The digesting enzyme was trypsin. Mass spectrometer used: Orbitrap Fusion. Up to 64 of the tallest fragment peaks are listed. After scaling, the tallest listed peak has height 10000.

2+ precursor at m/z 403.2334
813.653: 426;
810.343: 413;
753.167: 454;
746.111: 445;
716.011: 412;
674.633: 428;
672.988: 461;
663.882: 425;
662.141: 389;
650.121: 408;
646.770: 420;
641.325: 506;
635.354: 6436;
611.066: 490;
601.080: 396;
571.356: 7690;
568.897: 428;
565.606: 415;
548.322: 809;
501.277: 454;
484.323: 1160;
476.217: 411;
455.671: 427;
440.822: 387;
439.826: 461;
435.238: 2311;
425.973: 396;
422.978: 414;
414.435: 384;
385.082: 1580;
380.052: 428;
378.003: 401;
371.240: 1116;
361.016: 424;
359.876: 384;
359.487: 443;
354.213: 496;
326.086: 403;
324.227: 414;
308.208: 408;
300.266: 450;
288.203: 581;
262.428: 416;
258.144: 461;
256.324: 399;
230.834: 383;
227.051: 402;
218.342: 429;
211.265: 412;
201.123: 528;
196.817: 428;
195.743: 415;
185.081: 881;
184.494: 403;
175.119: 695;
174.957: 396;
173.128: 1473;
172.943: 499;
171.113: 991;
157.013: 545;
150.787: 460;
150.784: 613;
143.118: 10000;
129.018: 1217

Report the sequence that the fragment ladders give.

The precursor at m/z 403.2334, charge 2+, has a neutral mass of 804.452 Da.

Stepping through the y ions from the C-terminus, beginning from water plus a proton (19.018):
y1 175.119: +156.101 = R
y2 288.203: +113.084 = L/I
y3 435.238: +147.035 = M(+15.99)
y4 548.322: +113.084 = L/I
y5 635.354: +87.032 = S
Subtract the last y ion from the whole peptide (MH+): 170.11 = a gap consistent with A + V, or G + L/I

From a start of one proton (1.007), the b ions read from the N-terminal end:
b2 171.113: +170.106 = a gap consistent with A + V, or G + L/I
b3 258.144: +87.031 = S

So far the sequence reads <gap 170.106>SLM[Oxidation]LR, with masses in place of the unread parts. L is written for L/I.

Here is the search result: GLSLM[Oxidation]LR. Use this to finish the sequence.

- GL: calculated 170.106, observed 170.106
Whole peptide: calculated 804.453 Da, measured 804.452.

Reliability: 98%
Ion assignments:
mz,ion
143.12,a_2
171.11,b_2
175.12,y_1
258.14,b_3
288.20,y_2
371.24,y_3-CH4SO
435.24,y_3
484.32,y_4-CH4SO
548.32,y_4
571.36,y_5-CH4SO
635.35,y_5